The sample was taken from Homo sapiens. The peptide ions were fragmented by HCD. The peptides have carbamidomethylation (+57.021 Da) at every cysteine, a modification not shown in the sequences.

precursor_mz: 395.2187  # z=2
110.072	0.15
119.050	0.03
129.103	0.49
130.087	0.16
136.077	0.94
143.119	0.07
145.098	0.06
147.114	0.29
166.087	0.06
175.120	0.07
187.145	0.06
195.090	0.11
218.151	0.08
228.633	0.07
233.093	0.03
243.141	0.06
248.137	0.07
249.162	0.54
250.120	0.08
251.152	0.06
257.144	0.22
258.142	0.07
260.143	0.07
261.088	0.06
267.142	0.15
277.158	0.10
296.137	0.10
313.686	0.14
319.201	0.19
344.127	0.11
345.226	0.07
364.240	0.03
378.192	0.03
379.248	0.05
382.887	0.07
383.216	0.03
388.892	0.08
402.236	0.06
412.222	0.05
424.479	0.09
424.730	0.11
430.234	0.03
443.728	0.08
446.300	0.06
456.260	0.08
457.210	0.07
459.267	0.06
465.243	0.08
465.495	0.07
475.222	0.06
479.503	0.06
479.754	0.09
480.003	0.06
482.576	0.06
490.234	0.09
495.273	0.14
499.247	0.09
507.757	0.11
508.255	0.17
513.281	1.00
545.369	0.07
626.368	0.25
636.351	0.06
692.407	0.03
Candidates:
#1 YLGHTAK: firm
Calculated mass: 788.4181 Da; Precursor error: +6.0 ppm; Explained intensity: 62%; Bond coverage: 6 of 6; From protein: Stress-70 protein, mitochondrial (HSPA9, P38646); Species: Homo sapiens; Measured neutral mass: 788.423 Da
Peak annotations: H immonium = 110.072 | y1-H2O+ = 129.103 | y1-NH3+ = 130.087 | Y immonium = 136.077 | y1+ = 147.114 | internal GH = 195.090 | y2+ = 218.151 | y4++ = 228.633 | y5-H2O++ = 248.137 | a2+ = 249.162 | y5++ = 257.144 | b2+ = 277.158 | internal GHT = 296.137 | y6++ = 313.686 | y3+ = 319.201 | y4+ = 456.260 | y5-H2O+ = 495.273 | y5+ = 513.281 | y6+ = 626.368